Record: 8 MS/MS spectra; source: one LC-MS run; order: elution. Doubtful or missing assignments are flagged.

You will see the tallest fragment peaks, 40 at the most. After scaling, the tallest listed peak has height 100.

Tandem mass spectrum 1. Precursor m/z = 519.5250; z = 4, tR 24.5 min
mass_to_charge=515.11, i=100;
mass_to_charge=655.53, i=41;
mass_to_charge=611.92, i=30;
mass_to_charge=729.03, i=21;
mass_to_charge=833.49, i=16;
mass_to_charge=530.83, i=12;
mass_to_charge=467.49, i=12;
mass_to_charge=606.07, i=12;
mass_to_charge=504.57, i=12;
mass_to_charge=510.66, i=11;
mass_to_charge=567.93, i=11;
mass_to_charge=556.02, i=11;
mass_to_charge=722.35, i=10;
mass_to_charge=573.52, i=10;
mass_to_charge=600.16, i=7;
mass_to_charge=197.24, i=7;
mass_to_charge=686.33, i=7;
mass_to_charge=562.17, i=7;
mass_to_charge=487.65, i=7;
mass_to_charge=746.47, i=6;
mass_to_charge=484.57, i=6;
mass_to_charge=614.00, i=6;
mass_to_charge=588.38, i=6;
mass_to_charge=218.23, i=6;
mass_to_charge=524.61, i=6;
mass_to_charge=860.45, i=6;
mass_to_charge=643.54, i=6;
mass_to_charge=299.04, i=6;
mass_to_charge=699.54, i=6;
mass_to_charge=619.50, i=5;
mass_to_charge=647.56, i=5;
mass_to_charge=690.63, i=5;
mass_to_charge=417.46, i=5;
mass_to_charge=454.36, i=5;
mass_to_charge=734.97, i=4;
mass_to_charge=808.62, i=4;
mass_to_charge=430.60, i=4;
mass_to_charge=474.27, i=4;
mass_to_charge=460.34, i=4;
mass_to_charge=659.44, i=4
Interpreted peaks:
y2 +AK	218.23
y4 +LE	460.34
y6 +AK	659.44
y7 +S	746.47
y8 +S	833.49
y14+++	530.83
y15+++ +Q	573.52
y16+++ +D	611.92
b9-H2O++	556.02
y13-NH3++ or y13-H2O++	722.35
precursor-H2O++++	515.11
Rank 1: QIDQEREQTLSSAKLEAK via the M+1 peak - near certain

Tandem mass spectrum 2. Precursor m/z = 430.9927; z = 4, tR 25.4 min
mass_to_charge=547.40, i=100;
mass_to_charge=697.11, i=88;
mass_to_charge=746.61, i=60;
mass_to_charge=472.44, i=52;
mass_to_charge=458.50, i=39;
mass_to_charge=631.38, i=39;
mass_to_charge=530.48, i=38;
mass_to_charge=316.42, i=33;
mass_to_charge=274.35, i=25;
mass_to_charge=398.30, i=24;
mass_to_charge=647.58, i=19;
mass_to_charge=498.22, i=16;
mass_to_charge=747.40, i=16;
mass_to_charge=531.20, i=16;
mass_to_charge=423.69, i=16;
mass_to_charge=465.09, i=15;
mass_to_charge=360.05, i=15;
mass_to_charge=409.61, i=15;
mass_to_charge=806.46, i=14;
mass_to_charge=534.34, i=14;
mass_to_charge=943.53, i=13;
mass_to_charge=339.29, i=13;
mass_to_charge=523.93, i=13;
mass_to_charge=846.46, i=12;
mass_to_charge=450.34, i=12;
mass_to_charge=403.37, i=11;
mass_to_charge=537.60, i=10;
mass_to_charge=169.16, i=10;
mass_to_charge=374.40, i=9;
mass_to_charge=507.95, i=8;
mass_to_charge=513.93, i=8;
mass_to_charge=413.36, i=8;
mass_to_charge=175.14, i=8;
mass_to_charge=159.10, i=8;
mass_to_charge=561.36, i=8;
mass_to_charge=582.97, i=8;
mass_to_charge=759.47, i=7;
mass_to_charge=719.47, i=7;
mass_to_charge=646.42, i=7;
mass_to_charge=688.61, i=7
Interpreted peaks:
y1 +R	175.14
y3 +FK	450.34
y4 +P	547.40
y4++	274.35
y5 +V	646.42
y10++	582.97
y11++ +E	647.58
y12++ +V	697.11
y12+++	465.09
y13++ +V	746.61
y13+++	498.22
y14+++ +P	530.48
b10++	537.60
Rank 1: MPVVERPAGHVPFKR via the M+1 peak - near certain

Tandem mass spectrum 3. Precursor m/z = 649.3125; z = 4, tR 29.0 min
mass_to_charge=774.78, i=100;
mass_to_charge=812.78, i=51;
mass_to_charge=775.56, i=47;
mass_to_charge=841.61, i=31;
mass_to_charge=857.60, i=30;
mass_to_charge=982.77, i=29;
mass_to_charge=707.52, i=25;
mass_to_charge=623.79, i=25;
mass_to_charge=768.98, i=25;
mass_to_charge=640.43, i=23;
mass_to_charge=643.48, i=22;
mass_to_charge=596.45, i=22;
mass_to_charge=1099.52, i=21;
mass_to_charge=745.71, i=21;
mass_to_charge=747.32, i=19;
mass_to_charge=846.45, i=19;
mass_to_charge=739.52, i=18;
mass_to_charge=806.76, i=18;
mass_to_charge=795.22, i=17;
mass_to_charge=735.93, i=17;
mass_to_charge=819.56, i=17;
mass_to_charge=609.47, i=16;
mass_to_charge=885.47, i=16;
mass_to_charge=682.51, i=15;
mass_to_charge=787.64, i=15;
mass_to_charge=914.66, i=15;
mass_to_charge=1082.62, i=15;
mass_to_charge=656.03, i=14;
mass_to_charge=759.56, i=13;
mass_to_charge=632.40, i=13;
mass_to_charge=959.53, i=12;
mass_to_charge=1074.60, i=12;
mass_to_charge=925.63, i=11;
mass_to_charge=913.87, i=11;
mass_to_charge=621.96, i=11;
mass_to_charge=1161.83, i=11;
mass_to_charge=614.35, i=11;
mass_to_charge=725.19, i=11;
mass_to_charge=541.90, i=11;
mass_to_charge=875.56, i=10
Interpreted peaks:
y5	632.40
y6 +D	747.32
y7 +V	846.45
y8 +L	959.53
y9 +D	1074.60
y14++	857.60
y15++ +L	913.87
y16++ +H	982.77
y18+++ +GV	707.52
y20++ +SD	1161.83
y20+++	774.78
y21+++ +I	812.78
y22+++ +S	841.61
y5-H2O	614.35
Rank 1: ASISDGVHLYSHDHDLVDQTEVR via the M+1 peak - very likely; or VSISDGVHVYSHDHDVVDQTEVR via the M+1 peak - long shot

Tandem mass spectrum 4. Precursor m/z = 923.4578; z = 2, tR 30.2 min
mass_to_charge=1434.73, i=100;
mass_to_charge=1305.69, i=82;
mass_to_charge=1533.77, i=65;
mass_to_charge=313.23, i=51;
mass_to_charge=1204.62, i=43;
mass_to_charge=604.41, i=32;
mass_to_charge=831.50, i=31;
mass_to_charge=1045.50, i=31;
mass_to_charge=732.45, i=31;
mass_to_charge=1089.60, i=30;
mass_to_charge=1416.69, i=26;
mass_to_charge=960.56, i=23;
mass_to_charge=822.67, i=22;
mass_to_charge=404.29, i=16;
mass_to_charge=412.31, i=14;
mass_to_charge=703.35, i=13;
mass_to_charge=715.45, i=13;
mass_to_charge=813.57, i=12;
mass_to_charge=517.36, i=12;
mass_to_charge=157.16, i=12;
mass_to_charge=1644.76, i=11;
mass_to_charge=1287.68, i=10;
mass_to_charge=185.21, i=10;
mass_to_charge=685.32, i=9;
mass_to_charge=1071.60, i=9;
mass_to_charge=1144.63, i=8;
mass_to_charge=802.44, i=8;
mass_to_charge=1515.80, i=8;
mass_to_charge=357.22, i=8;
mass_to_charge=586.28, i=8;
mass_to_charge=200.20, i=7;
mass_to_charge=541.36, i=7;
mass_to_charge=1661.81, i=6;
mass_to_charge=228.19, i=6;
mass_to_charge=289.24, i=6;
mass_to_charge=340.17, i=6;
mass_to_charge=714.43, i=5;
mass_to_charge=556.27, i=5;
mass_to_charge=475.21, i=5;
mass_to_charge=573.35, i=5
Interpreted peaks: none
Rank 1: no peptide assigned

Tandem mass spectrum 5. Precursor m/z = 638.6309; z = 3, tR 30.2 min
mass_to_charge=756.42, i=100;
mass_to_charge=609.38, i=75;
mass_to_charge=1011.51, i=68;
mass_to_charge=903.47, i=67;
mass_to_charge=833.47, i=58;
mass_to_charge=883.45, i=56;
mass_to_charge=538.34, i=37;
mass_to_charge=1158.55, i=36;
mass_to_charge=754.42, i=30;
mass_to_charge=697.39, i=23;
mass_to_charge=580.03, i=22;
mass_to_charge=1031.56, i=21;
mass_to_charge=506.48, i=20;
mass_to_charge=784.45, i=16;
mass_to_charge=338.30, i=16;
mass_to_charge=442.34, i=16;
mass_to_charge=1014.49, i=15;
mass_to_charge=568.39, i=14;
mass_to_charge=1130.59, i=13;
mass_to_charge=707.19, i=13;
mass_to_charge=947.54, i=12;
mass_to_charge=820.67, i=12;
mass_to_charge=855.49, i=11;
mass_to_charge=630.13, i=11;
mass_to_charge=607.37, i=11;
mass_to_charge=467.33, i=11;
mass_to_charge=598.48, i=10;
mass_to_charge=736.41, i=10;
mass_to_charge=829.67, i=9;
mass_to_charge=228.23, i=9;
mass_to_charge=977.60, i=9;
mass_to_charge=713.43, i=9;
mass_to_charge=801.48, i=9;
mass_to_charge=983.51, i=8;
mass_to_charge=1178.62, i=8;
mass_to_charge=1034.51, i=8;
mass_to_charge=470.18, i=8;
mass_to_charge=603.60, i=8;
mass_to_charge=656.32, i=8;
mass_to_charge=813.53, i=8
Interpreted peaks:
y2 +YR	338.30
y3 +E	467.33
y4 +A	538.34
y5 +A	609.38
y6 +F	756.42
y7 +F	903.47
y8 +Q	1031.56
b2 +GR[+14.0157]	228.23
b5 +PEN	568.39
b6 +E	697.39
b7 +G	754.42
b8 +E	883.45
b8++	442.34
b9 +Q	1011.51
b9++	506.48
b10 +F	1158.55
b10++	580.03
y8-NH3	1014.49
b7-H2O	736.41
Rank 1: GR[+14.0157]PENEGEQFFAAEYR - toss-up; or GRPE[+14.0157]NEGEQFFAAEYR - long shot; or GRPENE[+14.0157]GEQFFAAEYR - long shot

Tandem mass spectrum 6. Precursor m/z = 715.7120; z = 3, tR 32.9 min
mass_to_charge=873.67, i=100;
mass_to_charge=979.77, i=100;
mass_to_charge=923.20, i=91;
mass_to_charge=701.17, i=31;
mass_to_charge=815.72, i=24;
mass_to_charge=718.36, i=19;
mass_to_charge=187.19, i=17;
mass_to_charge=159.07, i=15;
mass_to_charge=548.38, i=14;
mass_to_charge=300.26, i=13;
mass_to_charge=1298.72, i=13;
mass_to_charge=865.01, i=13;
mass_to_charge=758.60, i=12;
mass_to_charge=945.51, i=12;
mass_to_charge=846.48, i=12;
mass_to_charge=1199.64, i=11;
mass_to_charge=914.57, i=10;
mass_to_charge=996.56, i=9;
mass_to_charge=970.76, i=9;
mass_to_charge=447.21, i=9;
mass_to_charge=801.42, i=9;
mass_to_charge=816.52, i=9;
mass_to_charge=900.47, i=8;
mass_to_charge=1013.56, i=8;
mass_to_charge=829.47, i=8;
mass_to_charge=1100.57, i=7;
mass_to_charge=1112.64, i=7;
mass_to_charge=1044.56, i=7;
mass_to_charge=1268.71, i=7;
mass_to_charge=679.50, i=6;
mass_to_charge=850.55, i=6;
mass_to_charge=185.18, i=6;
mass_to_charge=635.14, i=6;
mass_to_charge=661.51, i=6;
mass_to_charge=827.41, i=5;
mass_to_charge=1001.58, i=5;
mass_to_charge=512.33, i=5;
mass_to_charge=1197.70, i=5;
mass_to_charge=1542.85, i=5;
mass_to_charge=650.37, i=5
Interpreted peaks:
y5	447.21
y6 +T	548.38
y7 +I	661.51
y8 +G	718.36
y9 +Q	846.48
y10 +V	945.51
y11 +V	1044.56
y14++ +TRV	701.17
y15++ +D	758.60
y16++ +D	815.72
y17++ +D	873.67
y18++ +V	923.20
y19++ +L	979.77
b2 +SV	187.19
b3 +L	300.26
b9	1001.58
b10 +V	1100.57
b11 +V	1199.64
b12 +V	1298.72
y9-NH3	829.47
b8-H2O	827.41
a2	159.07
y19-H2O++ or b19++	970.76
Rank 1: SVLVDDDTRVVVQGITGGEGK via the M+1 peak - near certain

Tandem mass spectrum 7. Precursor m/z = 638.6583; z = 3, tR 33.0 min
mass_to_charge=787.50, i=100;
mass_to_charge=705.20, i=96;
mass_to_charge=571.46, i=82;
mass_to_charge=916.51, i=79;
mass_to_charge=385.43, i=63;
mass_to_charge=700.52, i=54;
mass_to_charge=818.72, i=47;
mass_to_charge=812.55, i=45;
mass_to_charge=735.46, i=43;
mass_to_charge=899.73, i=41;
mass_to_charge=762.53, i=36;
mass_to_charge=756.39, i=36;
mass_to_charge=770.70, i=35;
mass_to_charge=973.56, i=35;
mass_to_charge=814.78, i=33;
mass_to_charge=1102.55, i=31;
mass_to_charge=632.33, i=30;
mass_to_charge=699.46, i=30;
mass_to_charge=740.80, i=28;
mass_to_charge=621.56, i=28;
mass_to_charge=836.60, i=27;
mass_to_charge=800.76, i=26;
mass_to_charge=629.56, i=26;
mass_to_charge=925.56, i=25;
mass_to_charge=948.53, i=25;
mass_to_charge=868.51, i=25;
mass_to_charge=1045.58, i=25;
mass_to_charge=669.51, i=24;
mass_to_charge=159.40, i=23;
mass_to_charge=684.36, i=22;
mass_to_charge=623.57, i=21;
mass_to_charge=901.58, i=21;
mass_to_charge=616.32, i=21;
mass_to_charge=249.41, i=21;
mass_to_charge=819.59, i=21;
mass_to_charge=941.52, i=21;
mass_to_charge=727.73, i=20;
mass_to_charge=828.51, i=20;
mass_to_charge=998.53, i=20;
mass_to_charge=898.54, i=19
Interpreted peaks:
y3 +PIR	385.43
y4 +W	571.46
y5 +E	700.52
y6 +S	787.50
y7 +E	916.51
y8 +E[+57.0215]	1102.55
b7	699.46
b8 +L	812.55
b9 +E[+57.0215]	998.53
y7-H2O	898.54
b13-H2O++	756.39
Rank 1: AKELAGELE[+57.0215]ESEWPIR - long shot; or AKELAGE[+57.0215]LEESEWPIR - long shot; or AKE[+57.0215]LAGELEESEWPIR - long shot; or AKELAGELEE[+57.0215]SEWPIR - long shot

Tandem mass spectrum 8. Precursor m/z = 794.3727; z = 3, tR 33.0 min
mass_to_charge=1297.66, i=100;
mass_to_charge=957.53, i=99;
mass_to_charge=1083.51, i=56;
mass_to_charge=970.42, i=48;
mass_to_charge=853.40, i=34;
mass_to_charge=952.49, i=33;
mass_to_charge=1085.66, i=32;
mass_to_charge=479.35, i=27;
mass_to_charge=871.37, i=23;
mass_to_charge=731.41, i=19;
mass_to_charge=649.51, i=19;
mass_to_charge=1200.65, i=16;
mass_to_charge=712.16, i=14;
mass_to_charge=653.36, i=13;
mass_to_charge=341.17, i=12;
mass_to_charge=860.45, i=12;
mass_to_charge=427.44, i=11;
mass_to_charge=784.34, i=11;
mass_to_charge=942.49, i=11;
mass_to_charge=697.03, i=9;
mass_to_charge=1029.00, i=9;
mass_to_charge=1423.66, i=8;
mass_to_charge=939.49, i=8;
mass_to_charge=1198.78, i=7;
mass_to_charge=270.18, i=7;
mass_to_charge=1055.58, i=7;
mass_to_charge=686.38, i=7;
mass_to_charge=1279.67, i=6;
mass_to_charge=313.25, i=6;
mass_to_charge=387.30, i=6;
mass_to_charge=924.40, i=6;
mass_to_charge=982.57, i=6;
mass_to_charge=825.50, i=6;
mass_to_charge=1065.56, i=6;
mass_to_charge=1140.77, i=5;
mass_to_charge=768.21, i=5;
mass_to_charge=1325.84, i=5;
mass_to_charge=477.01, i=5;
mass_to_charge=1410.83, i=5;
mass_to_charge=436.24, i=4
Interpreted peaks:
y3 +LVR	387.30
y7	731.41
y8 +E	860.45
y9 +P	957.53
y9++	479.35
y11 +GA	1085.66
y12 +D	1200.65
y13 +P	1297.66
y13++	649.51
y14 +I	1410.83
b6	653.36
b7 +M	784.34
b8 +S	871.37
b8++	436.24
b9 +V	970.42
b10 +I	1083.51
b14	1423.66
b14++	712.16
b16++ +PE	825.50
y9-H2O	939.49
y13-H2O	1279.67
y14-H2O++	697.03
b8-H2O	853.40
b8-H2O++	427.44
b9-H2O	952.49
b10-H2O	1065.56
a9	942.49
a10	1055.58
Rank 1: HGVDEDMSVIPDGAPEGATDLVR via the M+1 peak - near certain

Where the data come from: Cell pellet bead-beaten in RIPA buffer; proteins separated on 3-8% Tris-acetate gel, silver-stained, sliced by size range, reduced, alkylated, trypsin-digested in gel; nanoLC-MS/MS on Orbitrap Fusion Lumos. The sample: run type: fraction series; organism: Candidatus Nanohaloarchaeum antarcticus with Halorubrum lacusprofundi (enrichment co-culture); material: cells (whole cell protein extract); extract: SDS-PAGE gel slice, in-gel trypsin digest; fraction: gel slice below 52 kDa. Cleavage enzyme: trypsin. Acquisition was done on Orbitrap Fusion Lumos. The fragment scans are low resolution (about ±0.5 m/z).